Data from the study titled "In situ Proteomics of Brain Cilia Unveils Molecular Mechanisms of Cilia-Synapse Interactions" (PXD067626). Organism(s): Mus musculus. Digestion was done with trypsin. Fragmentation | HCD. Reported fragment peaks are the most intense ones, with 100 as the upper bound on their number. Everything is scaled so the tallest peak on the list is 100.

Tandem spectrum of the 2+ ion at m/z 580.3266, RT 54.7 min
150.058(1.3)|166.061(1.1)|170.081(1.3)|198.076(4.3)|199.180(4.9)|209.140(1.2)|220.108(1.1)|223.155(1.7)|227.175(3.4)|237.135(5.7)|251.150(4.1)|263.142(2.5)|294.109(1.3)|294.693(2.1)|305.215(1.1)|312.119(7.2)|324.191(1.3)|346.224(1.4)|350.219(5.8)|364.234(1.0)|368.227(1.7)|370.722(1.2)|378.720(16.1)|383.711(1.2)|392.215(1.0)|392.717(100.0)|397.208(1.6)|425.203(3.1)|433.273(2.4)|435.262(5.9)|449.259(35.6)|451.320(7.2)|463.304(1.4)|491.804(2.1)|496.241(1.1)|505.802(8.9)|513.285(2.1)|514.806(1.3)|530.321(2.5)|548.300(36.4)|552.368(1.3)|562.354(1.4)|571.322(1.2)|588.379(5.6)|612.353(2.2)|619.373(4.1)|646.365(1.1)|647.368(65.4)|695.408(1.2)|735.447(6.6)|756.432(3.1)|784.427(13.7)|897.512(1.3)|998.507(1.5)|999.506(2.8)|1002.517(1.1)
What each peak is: y1 +M at 150.058, y2 +L at 263.142, y4 +HL at 513.285, y5 +V at 612.353, b1 +(tmtpro)-Q at 433.273, b2 +D at 548.300, b3 +V at 647.368, b4 +H at 784.427, b4^2 at 392.717, b5 +L at 897.512, b5^2 at 449.259, b6^2 +L at 505.802, b4-H2O^2 at 383.711, a3 at 619.373, a4 at 756.432, precursor-H2O^2 at 571.322, internal LL-CO at 199.180, internal VH-CO at 209.140, internal HL-CO at 223.155, internal LL at 227.175, internal VH at 237.135, internal HL at 251.150, internal VHL at 350.219, internal HLL at 364.234, internal VHLL at 463.304, cleaved tag at 305.215
Candidate: (tmtpro)-QDVHLLM
Posterior probability: 95%
Modified residues: a TMTpro tag on the N-terminus; Formula: C45[13C]7H87N11[15N]2O14S; Precursor error: -0.5 ppm; Share of listed intensity explained: 78%; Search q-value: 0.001; From protein: AP-1 complex subunit gamma-1 (Ap1g1, P22892); Taxon: Mus musculus; Neutral mass: 1158.639 Da; Specificity: one end was not made by the enzyme